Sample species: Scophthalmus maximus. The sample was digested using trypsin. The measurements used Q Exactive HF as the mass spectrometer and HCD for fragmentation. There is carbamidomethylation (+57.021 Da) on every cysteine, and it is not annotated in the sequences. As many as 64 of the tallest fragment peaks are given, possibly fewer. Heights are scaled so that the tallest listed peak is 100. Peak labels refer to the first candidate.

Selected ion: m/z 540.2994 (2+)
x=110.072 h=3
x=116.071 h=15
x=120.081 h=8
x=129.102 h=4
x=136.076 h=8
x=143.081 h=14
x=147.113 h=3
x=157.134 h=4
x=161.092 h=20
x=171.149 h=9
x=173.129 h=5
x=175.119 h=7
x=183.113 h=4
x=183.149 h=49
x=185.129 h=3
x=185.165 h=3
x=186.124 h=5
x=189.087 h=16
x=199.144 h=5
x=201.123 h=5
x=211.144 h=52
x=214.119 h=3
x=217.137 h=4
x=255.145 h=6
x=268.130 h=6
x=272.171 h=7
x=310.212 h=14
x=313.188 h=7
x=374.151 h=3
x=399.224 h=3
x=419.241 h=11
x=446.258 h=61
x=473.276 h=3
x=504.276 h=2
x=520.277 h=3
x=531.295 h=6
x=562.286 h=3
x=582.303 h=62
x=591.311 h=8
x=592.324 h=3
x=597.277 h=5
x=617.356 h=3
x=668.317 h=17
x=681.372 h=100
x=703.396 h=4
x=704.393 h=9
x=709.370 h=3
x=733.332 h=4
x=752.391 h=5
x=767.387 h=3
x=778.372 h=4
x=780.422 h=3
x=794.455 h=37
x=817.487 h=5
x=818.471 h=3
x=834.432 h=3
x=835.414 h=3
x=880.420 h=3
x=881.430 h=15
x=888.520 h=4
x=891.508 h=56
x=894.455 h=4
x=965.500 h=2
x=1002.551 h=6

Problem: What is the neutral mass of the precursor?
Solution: Applying (m/z − 1.00728) × 2 yields 1078.584 Da.

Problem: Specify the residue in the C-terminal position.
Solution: Arginine (R)

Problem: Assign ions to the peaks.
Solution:
y1 +R: 175.119
y2 +P: 272.171
y3 +F: 419.241
y4 +Y: 582.303
y5 +V: 681.372
y6 +L: 794.455
y7 +P: 891.508
y7²⁺: 446.258
b2 +ST: 189.087
b4 +PL: 399.224
y2-NH3: 255.145
b3-H2O: 268.130
a2: 161.092
p-H2O²⁺: 531.295
int. PL-CO: 183.149
int. PL: 211.144
int. PLV: 310.212
int. PLVY: 473.276
imm F: 120.081
imm Y: 136.076

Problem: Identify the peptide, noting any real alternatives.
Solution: STPLVYFPR (0.99)

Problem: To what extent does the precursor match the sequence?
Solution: Calculated m/z 540.2978 implies an error of +2.9 ppm.

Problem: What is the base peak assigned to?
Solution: That peak, m/z 681.372, is y5: the last 5 residues (VYFPR), charge 1+.